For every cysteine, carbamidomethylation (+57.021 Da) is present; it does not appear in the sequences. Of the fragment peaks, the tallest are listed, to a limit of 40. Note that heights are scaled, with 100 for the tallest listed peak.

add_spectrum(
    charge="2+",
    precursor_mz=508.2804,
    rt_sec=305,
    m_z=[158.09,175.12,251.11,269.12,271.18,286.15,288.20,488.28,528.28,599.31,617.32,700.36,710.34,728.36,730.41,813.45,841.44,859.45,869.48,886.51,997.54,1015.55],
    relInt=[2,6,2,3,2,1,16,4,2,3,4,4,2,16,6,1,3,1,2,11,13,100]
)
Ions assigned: 175.12: y1 +R, 288.20: y2 +L, 488.28: y4 +AE, 617.32: y5 +E, 730.41: y6 +L, 886.51: y7 +R, 286.15: b2 +ER, 528.28: b4 +LE, 599.31: b5 +A, 728.36: b6 +E, 841.44: b7 +L, 158.09: y1-NH3, 271.18: y2-NH3, 869.48: y7-NH3, 269.12: b2-NH3, 710.34: b6-H2O, 700.36: a6, 813.45: a7, 1015.55: precursor
First choice: ERLEAELR (confidence 0.99)
Modifications: none | Chemical formula: C42H74N14O15 | Measured neutral mass: 1014.546 Da

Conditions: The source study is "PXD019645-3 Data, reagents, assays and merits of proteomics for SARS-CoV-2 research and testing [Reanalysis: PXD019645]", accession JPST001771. Conditions of this sample: material: cells. Proteins were cut into peptides with trypsin. The peptides were measured on Orbitrap Fusion Lumos.